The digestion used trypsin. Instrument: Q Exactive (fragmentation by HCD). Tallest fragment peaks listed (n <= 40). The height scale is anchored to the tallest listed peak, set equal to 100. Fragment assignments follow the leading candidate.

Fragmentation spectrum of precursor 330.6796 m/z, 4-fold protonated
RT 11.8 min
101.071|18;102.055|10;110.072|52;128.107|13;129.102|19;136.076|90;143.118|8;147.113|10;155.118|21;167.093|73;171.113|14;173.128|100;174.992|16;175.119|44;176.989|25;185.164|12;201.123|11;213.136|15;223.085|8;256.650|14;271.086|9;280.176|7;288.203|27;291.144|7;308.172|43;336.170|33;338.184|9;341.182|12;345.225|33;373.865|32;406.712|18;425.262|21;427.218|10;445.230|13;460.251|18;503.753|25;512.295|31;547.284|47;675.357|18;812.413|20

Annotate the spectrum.
- 175.119: y1
- 288.203: y2
- 425.262: y3
- 213.136: y3 2+
- 512.295: y4
- 256.650: y4 2+
- 675.357: y5
- 338.184: y5 2+
- 812.413: y6
- 406.712: y6 2+
- 503.753: y7 2+
- 336.170: y7 3+
- 373.865: y8 3+
- 201.123: b2
- 173.128: a2
- 280.176: internal LH(+57.02)-CO
- 308.172: internal LH(+57.02)
- 445.230: internal LH(+57.02)H
- 110.072: immonium H
- 136.076: immonium Y

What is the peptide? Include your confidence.
  TVLH(+57.02)HYSHLR - 90%

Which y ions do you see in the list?
y1, y2, y3, y4, y5, y6, y7 and y8.

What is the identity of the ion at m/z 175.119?
The peak at m/z 175.119 is the ion y1, which here means the last residue (R), charge 1+.